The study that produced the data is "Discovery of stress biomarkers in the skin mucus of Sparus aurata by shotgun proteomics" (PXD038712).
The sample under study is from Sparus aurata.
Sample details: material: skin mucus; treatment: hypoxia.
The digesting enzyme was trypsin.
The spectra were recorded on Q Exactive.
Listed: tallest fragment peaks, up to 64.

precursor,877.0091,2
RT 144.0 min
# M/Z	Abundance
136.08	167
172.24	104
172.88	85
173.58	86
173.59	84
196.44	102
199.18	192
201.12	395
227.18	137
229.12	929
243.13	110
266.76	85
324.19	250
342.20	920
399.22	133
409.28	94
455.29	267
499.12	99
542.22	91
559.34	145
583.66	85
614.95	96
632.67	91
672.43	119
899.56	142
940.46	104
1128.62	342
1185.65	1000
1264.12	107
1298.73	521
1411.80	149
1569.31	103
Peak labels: 199.18: int(LI-CO), 201.12: a2+, 227.18: int(LI), 229.12: b2+, 243.13: int(EL), 324.19: b3-H2O+, 342.20: b3+, 455.29: b4+, 559.34: y5+, 672.43: y6+, 899.56: y9+, 1128.62: y12+, 1185.65: y13+, 1298.73: y14+, 1411.80: y15+
Assignment: EVLILGGGDGGILAELVK (90%)
Formula: C79H137N19O25
Monoisotopic mass: 1752.0033 Da
Share of listed intensity explained: 77%
Cleavages seen: 8 of 17
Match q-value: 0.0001
Protein match: Spermine synthase (SMS, A0A671TST9)
Position in protein: 190-207
Taxon: Sparus aurata
Residues whose order the peaks leave open: E1-V2, G7-D9, G10-I12, A14-K18